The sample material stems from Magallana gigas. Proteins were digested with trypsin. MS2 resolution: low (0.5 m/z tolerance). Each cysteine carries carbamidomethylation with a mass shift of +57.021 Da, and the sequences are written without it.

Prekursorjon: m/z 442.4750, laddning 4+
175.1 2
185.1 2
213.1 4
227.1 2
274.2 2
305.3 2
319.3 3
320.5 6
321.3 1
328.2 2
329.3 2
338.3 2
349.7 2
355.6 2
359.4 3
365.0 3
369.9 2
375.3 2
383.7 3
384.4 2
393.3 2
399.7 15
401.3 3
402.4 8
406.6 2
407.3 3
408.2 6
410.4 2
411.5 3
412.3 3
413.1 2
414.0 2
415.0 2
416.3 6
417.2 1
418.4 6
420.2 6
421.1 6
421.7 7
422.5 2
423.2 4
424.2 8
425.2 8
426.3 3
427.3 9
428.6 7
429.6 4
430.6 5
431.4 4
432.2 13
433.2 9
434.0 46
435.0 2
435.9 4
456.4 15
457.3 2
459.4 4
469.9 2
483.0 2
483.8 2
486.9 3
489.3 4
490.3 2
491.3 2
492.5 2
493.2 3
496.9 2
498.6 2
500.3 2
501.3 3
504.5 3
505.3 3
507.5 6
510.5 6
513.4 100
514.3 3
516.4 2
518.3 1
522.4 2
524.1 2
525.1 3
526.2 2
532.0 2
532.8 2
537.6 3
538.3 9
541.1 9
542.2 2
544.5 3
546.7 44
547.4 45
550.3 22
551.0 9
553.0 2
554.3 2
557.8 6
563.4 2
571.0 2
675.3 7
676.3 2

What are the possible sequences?
#1 KTPEDREVHEGNTVR | confident, 98%

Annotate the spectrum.
513.4 → y13 3+
546.7 → y5 or b9 2+
399.7 → y10 3+
456.4 → b4 or y8 2+
427.3 → b11 3+
489.3 → y4
375.3 → y3
490.3 → y4 13C